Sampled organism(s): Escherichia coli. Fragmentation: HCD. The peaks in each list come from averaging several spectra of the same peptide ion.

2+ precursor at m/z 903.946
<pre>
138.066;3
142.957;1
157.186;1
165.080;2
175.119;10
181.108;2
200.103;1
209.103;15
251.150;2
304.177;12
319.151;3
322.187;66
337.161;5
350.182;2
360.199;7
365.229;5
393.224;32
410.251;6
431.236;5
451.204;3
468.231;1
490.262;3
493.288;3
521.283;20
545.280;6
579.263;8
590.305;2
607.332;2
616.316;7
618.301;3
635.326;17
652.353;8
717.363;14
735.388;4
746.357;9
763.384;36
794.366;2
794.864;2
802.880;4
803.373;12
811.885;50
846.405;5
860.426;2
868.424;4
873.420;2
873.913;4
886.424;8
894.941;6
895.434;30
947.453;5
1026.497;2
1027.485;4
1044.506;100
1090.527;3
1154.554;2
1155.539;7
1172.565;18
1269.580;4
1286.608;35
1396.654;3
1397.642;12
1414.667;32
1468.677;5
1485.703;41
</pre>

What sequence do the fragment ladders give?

Precursor: m/z 903.946; charge: 2+; neutral mass: 1805.877 Da.

y-ion ladder, read starting at the C-terminus, from H2O plus a proton (19.018):
y1 175.119: +156.101 = R
y3 360.199: +185.080 = tentatively A + N, or G + Q, order unknown
y4 431.236: +71.037 = A
y5 545.280: +114.044 = N
y6 616.316: +71.036 = A
y7 717.363: +101.047 = T
y8 846.405: +129.042 = E
y9 947.453: +101.048 = T
y10 1044.506: +97.053 = P
y11 1172.565: +128.059 = Q
y12 1286.608: +114.043 = N
y13 1414.667: +128.059 = Q
y14 1485.703: +71.036 = A
Interval from the last y ion to the full peptide (MH+): 321.18 = a gap, left open

b series from the N-terminal end, starting value H+ (1.007):
b(n) 322.187: +321.180 = a gap, left open
b(n) 393.224: +71.037 = A
b(n) 521.283: +128.059 = Q
b(n) 635.326: +114.043 = N
b(n) 763.384: +128.058 = Q
b(n) 1090.527: +327.143 = a gap, left open

These steps get as far as <gap 321.180>AQNQPTETANA<gap 185.080>R, leaving the gaps open.

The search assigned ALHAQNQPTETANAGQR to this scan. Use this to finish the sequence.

321.180 Da is ALH, whose residues add up to 321.180.
185.080 Da is GQ, whose residues add up to 185.080.
Its calculated mass is 1805.877 Da, and the precursor gives 1805.877.

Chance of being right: 0.99
Fragment annotation: 1044.506 y10; 322.187 b3; 811.885 y15++; 1485.703 y14; 763.384 b7; 1286.608 y12; 1414.667 y13; 393.224 b4; 895.434 prec-NH3++; 521.283 b5; 1172.565 y11; 635.326 b6; 209.103 HA internal; 717.363 y7; 304.177 b3-H2O; 803.373 y15-NH3++; 1397.642 y13-NH3; 175.119 y1; 746.357 b7-NH3; 1155.539 y11-NH3; 360.199 y3; 616.316 y6; 894.941 prec-H2O++; 545.280 y5; 431.236 y4; 337.161 HAQ internal; 365.229 a4; 846.405 y8; 947.453 y9; 1468.677 y14-NH3; 1269.580 y12-NH3; 802.880 y15-H2O++; 1027.485 y10-NH3; 735.388 a7; 868.424 y16++; 1090.527 b10; 451.204 HAQN internal; 493.288 a5; 618.301 b6-NH3; 1396.654 y13-H2O; 1026.497 y10-H2O; 181.108 HA-CO internal; 607.332 a6; 1154.554 y11-H2O; 251.150 LH internal; 200.103 AQ internal